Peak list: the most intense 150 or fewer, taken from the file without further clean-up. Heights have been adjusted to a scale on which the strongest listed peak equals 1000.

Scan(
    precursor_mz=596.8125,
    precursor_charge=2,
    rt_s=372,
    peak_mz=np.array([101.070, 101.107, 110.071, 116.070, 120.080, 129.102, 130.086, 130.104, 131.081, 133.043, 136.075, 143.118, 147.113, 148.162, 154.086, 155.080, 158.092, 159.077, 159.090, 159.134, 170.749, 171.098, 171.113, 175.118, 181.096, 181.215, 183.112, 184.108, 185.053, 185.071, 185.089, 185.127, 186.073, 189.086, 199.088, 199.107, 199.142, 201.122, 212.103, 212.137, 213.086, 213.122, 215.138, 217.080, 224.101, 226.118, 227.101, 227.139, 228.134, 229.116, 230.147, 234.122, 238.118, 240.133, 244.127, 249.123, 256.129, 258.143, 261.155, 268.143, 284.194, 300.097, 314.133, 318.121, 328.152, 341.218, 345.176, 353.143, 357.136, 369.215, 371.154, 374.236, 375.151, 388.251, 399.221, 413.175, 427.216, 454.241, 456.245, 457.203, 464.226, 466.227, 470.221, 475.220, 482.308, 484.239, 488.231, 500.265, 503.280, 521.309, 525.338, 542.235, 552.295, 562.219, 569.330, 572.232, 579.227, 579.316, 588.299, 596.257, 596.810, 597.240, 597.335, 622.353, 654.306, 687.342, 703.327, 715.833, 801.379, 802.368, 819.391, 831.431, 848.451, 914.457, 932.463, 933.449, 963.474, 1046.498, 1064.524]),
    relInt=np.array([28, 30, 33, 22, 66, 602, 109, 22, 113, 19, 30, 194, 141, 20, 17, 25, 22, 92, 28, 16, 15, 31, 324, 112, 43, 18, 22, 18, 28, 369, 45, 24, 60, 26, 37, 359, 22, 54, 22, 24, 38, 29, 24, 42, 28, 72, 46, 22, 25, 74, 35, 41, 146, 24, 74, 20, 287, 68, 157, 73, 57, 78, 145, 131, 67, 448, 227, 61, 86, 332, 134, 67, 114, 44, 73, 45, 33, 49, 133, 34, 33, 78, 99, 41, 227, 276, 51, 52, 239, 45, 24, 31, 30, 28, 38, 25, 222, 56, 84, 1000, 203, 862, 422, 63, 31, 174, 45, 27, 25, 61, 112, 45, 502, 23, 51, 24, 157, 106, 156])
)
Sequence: KTDPETFLNK (confidence 99%)
PTMs: none; Theoretical neutral mass: 1191.6136 Da; Precursor error: -2.6 ppm; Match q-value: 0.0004; Measured neutral mass: 1191.610 Da
Assigned peaks: 101.107 a1, 120.080 imm(F), 129.102 y1-H2O, 130.086 y1-NH3, 130.104 y1-H2O iso1, 147.113 y1, 212.137 b2-H2O, 213.122 b2-NH3, 230.147 b2, 244.127 y2-NH3, 261.155 y2, 314.133 internal TDP, 328.152 b3-NH3, 345.176 b3, 374.236 y3, 475.220 internal PETF, 521.309 y4, 588.299 precursor-NH3++, 596.810 precursor++, 622.353 y5, 654.306 b6-H2O, 801.379 b7-H2O, 802.368 b7-NH3, 819.391 b7, 831.431 y7-NH3, 848.451 y7, 914.457 b8-H2O, 932.463 b8, 963.474 y8, 1046.498 b9, 1064.524 y9

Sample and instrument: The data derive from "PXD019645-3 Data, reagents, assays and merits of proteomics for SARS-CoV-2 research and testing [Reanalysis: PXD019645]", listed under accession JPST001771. Sample details: material: cells. The protein sample was treated with trypsin for digestion. The spectra were recorded on Orbitrap Fusion Lumos.